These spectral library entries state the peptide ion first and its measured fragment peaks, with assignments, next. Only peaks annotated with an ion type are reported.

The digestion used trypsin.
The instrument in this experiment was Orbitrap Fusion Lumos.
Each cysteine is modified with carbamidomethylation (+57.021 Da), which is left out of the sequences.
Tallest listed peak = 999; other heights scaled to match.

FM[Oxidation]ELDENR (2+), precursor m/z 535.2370
102.055 68 E immonium
120.081 655 F immonium
158.092 40 y1-NH3
175.119 175 y1
231.113 215 b2-CH4SO
272.136 45 y2-NH3
289.162 185 y2
295.112 202 b2
360.156 67 b3-CH4SO
400.199 43 y3-H2O
418.205 217 y3
424.157 83 b3
461.702 43 y7++
503.237 286 p-CH4SO++
533.233 275 y4
646.317 355 y5
757.349 156 y6-H2O
775.360 999 y6
922.401 114 y7
P(correct): 99%

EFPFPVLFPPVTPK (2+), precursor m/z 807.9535
147.113 220 y1
244.166 113 y2
249.124 219 a2
259.107 68 b2-H2O
277.119 179 b2
294.183 84 internal-PPV
310.214 172 internal-PVL
345.216 67 y3
356.162 86 b3-H2O
374.170 76 b3
395.230 235 internal-PPVT
441.249 71 internal-PFPV
457.280 91 internal-FPVL
547.837 92 y10++
620.380 72 y6-H2O
638.388 999 y6
785.457 282 y7
898.540 356 y8
1094.662 569 y10
P(correct): 99%